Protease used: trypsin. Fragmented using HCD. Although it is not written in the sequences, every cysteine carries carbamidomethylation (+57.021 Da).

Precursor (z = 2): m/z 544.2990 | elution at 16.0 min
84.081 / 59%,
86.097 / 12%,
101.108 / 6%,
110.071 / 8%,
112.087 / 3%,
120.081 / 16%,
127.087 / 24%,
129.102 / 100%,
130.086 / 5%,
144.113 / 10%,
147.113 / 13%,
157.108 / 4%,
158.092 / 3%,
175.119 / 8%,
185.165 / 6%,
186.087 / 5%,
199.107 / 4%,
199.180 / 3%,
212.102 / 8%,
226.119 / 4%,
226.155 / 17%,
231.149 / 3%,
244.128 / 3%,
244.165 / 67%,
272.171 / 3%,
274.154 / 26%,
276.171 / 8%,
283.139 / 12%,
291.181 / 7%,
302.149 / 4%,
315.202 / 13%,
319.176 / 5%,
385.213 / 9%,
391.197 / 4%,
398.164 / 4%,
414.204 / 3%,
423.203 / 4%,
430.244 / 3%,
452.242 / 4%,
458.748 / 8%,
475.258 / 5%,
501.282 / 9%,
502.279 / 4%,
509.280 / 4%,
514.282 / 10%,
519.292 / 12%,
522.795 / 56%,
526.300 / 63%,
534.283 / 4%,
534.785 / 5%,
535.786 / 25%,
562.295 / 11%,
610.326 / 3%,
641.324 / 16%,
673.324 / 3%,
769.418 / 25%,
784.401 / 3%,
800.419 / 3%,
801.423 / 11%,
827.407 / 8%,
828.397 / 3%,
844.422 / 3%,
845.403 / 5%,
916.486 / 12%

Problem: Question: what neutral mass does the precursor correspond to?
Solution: That works out to 1086.583 Da: (m/z − 1.00728) × 2.

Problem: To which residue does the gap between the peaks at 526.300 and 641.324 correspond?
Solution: Gap: 115.024 | Match: aspartate (D) | Residue mass: 115.027

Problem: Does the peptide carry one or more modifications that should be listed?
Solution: Yes. What should be reported: carbamylation on the N-terminus.

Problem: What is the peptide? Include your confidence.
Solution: (+43.01)-KFKDPNAPK [98%]

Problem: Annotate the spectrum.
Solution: {"K-NH3 immonium": 84.081, "K immonium": 101.108, "F immonium": 120.081, "y1-H2O": 129.102, "y1-NH3": 130.086, "a1": 144.113, "y1": 147.113, "NA-CO internal": 158.092, "NA internal": 186.087, "PN internal": 212.102, "y2-H2O": 226.155, "KD internal": 244.128, "y2": 244.165, "FK internal": 276.171, "PNA internal": 283.139, "a2": 291.181, "b2-NH3": 302.149, "y3": 315.202, "b2": 319.176, "y7++": 385.213, "FKD internal": 391.197, "DPNA internal": 398.164, "b7-NH3++": 414.204, "b3-NH3": 430.244, "y8++": 458.748, "y5": 526.300, "parent-NH3++": 535.786, "b4": 562.295, "y6": 641.324, "y7": 769.418, "b7-NH3": 827.407, "b7": 844.422, "y8": 916.486}